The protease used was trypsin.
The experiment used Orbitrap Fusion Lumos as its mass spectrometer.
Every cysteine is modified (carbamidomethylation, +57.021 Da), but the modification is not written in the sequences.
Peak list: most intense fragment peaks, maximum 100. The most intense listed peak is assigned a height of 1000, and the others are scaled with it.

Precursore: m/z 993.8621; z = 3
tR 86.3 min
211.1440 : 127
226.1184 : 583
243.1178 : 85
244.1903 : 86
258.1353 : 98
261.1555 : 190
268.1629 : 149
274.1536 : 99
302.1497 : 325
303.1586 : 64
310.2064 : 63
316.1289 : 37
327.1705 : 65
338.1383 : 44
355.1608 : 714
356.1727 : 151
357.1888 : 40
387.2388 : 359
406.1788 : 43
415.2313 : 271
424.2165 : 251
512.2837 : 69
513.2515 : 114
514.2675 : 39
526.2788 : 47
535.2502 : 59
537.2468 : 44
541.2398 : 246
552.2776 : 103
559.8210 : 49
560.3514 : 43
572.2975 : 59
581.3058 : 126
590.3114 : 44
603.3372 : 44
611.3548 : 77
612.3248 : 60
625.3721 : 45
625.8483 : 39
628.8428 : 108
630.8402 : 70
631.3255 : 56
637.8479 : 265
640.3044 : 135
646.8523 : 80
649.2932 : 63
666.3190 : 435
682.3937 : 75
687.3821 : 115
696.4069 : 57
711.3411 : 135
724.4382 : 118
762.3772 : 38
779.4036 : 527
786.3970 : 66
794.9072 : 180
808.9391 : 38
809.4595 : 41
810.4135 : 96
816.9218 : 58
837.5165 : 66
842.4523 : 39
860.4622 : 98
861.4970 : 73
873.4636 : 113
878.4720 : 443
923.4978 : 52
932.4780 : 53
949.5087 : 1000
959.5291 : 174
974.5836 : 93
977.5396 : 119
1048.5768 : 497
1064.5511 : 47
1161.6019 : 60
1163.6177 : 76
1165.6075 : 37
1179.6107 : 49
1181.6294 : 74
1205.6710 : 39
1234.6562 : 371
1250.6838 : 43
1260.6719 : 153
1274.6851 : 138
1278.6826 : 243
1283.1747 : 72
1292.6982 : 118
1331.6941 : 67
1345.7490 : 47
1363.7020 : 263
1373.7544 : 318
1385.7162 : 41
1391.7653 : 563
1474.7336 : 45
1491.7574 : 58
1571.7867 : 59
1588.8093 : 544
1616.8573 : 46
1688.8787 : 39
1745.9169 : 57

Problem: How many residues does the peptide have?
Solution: Peptide length = 28 residues.

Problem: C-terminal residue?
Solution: The residue is lysine (K).

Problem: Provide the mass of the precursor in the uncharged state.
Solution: Using (m/z − 1.00728) × 3, the mass is 2978.564 Da.

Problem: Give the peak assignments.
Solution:
  261.16 y3 +GGK
  424.22 y4 +Y
  552.28 y5 +Q
  666.32 y6 +N
  779.40 y7 +I
  878.47 y8 +V
  949.51 y9 +A
  1048.58 y10 +V
  1234.66 y11 +W
  1363.70 y12 +E
  1491.76 y13 +Q
  1588.81 y14 +P
  794.91 y14++
  1283.17 y24++
  211.14 b2 +IP
  268.16 b3 +G
  415.23 b4 +F
  512.28 b5 +P
  625.37 b6 +I
  724.44 b7 +V
  837.52 b8 +L
  974.58 b9 +H
  559.82 b11++ +GS
  1205.67 b12 +S
  603.34 b12++
  1292.70 b13 +S
  646.85 b13++
  1391.77 b14 +V
  808.94 b16++ +PQ
  1745.92 b17 +E
  873.46 b17++
  1278.68 b24++
  535.25 y5-NH3
  649.29 y6-NH3
  762.38 y7-NH3
  932.48 y9-NH3
  1474.73 y13-NH3
  1571.79 y14-NH3
  786.40 y14-NH3++
  1274.69 b13-H2O
  637.85 b13-H2O++
  1373.75 b14-H2O
  687.38 b14-H2O++
  387.24 a4
  226.12 internal PQ
  302.15 internal PGF
  316.13 internal EW
  355.16 internal PQE
  357.19 internal WVA
  541.24 internal PQEW
  560.35 internal PIVLH
  611.35 internal PGFPIV
  640.30 internal PQEWV
  711.34 internal PQEWVA

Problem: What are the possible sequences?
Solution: IPGFPIVLHGSSSVPQEWVAVINQYGGK (confidence 0.99)

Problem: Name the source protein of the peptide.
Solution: fructose-bisphosphate aldolase (EHI_098570, C4LXD7), residues 221 to 248.

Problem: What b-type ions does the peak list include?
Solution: b2, b3, b4, b5, b6, b7, b8, b9, b11, b12, b13, b14, b16, b17 and b24.

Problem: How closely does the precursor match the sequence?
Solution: m/z (calc) = 993.8624; error = -0.3 ppm.